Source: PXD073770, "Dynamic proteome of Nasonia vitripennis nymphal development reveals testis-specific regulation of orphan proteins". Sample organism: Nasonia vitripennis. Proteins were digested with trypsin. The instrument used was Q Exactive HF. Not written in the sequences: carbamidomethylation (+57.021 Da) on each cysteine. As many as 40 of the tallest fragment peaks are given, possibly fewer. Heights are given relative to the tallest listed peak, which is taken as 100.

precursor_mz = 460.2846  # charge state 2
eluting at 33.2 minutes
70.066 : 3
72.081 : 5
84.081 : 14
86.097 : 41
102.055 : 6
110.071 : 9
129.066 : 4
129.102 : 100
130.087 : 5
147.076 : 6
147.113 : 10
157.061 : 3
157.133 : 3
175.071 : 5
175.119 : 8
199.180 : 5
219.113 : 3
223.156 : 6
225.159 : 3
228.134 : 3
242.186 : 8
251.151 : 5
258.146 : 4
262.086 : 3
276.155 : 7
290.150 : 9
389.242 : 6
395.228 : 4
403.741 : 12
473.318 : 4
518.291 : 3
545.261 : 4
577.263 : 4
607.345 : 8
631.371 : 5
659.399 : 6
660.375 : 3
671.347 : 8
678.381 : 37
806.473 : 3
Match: LKAFALEK
Match confidence: 0.99
Also possible: none
Mods: none
Molecular formula: C44H74N10O11
Calculated mass: 918.5539 Da
Bond coverage: 6 of 7
From protein: glutathione transferase (100116992, K7J2N2)
Position in protein: 117-124
Observed mass: 918.555 Da
Order not shown by the fragments: F4-A5
Peak annotations: [(129.102, "y1-H2O"), (86.097, "immonium L/I"), (678.381, "y6"), (84.081, "immonium K-NH3"), (403.741, "y7 2+"), (147.113, "y1"), (290.150, "int AFA"), (607.345, "y5"), (242.186, "b2"), (276.155, "y2"), (389.242, "y3"), (102.055, "immonium E"), (130.087, "y1-NH3"), (395.228, "y7-NH3 2+"), (258.146, "y2-H2O"), (660.375, "y6-H2O"), (806.473, "y7"), (225.159, "b2-NH3")]